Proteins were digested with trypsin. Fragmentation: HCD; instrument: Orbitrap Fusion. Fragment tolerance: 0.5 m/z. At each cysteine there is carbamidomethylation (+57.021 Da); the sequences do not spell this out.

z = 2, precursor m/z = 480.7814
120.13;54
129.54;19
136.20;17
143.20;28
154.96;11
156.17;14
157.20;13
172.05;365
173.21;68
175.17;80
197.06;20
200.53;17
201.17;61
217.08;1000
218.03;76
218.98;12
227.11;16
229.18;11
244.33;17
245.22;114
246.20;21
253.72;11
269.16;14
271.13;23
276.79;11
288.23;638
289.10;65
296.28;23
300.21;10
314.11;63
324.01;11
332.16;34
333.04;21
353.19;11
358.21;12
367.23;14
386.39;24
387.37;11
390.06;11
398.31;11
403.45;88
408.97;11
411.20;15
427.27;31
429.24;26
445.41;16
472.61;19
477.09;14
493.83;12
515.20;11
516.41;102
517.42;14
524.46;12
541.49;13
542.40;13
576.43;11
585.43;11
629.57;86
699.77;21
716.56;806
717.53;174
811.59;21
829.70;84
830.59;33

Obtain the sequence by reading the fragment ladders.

Precursor m/z = 480.7814, charge = 2+, neutral mass = 959.548 Da.

Beginning at water plus a proton (19.018), read the y ions from the C-terminus:
y1 175.17: +156.15 = R
y2 288.23: +113.06 = L/I
y3 403.45: +115.22 = D
y4 516.41: +112.96 = L/I
y5 629.57: +113.16 = L/I
y6 716.56: +86.99 = S
y7 829.70: +113.14 = L/I
What remains between the final y ion and the whole peptide (MH+)? 130.86 = M

b fragments, read from the N-terminus, starting with one proton (1.007):
b2 245.22: +244.21 = possibly D + E, or F + P, or L/I + M, or M(+15.99) + P (order not shown)
b3 332.16: +86.94 = S

Match: MISLLDIR, calculated mass 959.547 Da. The steps do not tell L from I, so the letters chosen there are not shown by the ladders.

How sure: near certain
Peak labels:
  217.08 a2+
  716.56 y6+
  288.23 y2+
  717.53 y6+ 13C
  245.22 b2+
  516.41 y4+
  403.45 y3+
  629.57 y5+
  829.70 y7+
  175.17 y1+
  314.11 b3-H2O+
  332.16 b3+
  830.59 y7+ 13C
  427.27 b4-H2O+
  386.39 y3-NH3+
  271.13 y2-NH3+
  811.59 y7-H2O+
  517.42 y4+ 13C